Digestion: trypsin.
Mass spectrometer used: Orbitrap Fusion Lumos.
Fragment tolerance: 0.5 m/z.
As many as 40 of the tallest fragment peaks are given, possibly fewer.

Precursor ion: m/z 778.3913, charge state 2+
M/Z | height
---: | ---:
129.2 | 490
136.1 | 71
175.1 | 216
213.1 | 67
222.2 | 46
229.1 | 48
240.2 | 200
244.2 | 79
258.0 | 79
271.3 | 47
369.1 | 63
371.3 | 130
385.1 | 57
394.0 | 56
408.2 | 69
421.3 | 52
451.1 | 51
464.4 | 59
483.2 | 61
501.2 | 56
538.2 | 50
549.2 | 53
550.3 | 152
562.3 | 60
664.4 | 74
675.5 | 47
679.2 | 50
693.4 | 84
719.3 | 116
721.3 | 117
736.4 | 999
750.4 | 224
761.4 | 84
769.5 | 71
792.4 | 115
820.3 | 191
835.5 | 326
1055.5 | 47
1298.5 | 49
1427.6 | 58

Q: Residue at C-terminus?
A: The residue is arginine (R).

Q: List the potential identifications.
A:
  KEGGEGYVPTSYLR | almost certain, 99%

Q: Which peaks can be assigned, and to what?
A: y1 = 175.1; y3 = 451.1; y4 = 538.2; y6 = 736.4; y7 = 835.5; y9 = 1055.5; y12 = 1298.5; y13 = 1427.6; b2 = 258.0; b5 = 501.2; b7 = 721.3; b8 = 820.3; y2-17 = 271.3; y6-17 = 719.3; b2-18 = 240.2; b5-18 = 483.2; a7 = 693.4; a8 = 792.4; parent-18(2+) = 769.5; imm(Y) = 136.1

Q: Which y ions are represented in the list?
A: y1, y3, y4, y6, y7, y9, y12 and y13.

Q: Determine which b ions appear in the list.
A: b2, b5, b7 and b8.

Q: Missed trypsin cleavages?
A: Cleavage was missed after K1, for a total of 1.